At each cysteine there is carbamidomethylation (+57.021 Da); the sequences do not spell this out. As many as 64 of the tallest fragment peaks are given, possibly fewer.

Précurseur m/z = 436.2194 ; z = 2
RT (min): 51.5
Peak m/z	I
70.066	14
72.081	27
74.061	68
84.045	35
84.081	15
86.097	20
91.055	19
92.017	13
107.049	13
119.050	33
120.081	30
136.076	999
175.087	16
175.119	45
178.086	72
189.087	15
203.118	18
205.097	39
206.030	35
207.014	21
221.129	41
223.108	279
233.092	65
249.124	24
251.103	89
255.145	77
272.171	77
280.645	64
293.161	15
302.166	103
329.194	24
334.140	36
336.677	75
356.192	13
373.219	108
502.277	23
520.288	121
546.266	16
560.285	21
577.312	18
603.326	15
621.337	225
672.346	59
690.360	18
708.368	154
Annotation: 175.119 y1 +R, 272.171 y2 +P, 373.219 y3 +T, 520.288 y4 +F, 621.337 y5 +T, 708.368 y6 +S, 251.103 b2 +YS, 255.145 y2-NH3, 356.192 y3-NH3, 502.277 y4-H2O, 603.326 y5-H2O, 302.166 y5-H2O++, 690.360 y6-H2O, 233.092 b2-H2O, 334.140 b3-H2O, 223.108 a2, 189.087 internal ST, 221.129 internal TF-CO, 249.124 internal TF, 70.066 immonium P, 74.061 immonium T, 120.081 immonium F, 136.076 immonium Y
Best candidate: YSTFTPR (99%)
Error: +0.8 ppm
Explained intensity: 80%
Bond coverage: 6 of 6
Protein match: Fe(3+)-pyochelin receptor (fptA, P42512)
Location: 614-620
Observed mass: 870.424 Da

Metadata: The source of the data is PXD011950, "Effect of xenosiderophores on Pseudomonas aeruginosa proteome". Taxonomy: Pseudomonas aeruginosa PAO1. Enzyme used for proteolysis: trypsin. Measured on Q Exactive.